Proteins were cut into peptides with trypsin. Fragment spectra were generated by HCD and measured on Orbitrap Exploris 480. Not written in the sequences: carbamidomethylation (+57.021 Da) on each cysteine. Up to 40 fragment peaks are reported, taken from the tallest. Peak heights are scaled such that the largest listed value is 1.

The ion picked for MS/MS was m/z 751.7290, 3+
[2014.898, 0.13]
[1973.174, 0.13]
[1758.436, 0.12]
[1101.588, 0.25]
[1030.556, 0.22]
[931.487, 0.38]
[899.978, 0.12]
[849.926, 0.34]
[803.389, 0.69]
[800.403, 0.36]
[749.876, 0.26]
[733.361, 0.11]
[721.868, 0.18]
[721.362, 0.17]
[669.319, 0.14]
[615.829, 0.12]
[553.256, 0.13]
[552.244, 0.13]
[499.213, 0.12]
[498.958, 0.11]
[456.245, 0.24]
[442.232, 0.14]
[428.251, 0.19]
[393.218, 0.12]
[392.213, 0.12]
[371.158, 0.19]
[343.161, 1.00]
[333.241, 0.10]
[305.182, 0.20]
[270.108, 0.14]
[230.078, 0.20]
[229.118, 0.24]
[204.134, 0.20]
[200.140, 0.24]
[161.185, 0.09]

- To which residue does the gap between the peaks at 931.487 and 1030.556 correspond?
  Delta = 99.069; match: valine (V) (residue mass 99.068).

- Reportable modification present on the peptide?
  No.

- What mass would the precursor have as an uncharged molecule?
  Evaluating 3 × (m/z − 1.00728) gives 2252.165 Da.

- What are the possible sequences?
  LDNLVVTGPDGAAVKPENASTGK [confident]

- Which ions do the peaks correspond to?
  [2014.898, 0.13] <none>
[1973.174, 0.13] <none>
[1758.436, 0.12] <none>
[1101.588, 0.25] <y11>
[1030.556, 0.22] <y10>
[931.487, 0.38] <y9>
[899.978, 0.12] <none>
[849.926, 0.34] <y18²⁺>
[803.389, 0.69] <y8>
[800.403, 0.36] <y17²⁺>
[749.876, 0.26] <y16²⁺>
[733.361, 0.11] <none>
[721.868, 0.18] <y15²⁺ 13C>
[721.362, 0.17] <y15²⁺>
[669.319, 0.14] <none>
[615.829, 0.12] <none>
[553.256, 0.13] <none>
[552.244, 0.13] <none>
[499.213, 0.12] <internal PENAS>
[498.958, 0.11] <none>
[456.245, 0.24] <b4>
[442.232, 0.14] <internal DNLV>
[428.251, 0.19] <a4>
[393.218, 0.12] <none>
[392.213, 0.12] <y4>
[371.158, 0.19] <internal TGPD>
[343.161, 1.00] <b3>
[333.241, 0.10] <none>
[305.182, 0.20] <y3>
[270.108, 0.14] <internal GPD>
[230.078, 0.20] <internal DN>
[229.118, 0.24] <b2>
[204.134, 0.20] <y2>
[200.140, 0.24] <none>
[161.185, 0.09] <none>

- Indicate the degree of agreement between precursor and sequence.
  Calculation gives m/z 751.7289, hence an error of +0.1 ppm.

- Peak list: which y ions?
  y2, y3, y4, y8, y9, y10, y11, y15, y16, y17 and y18.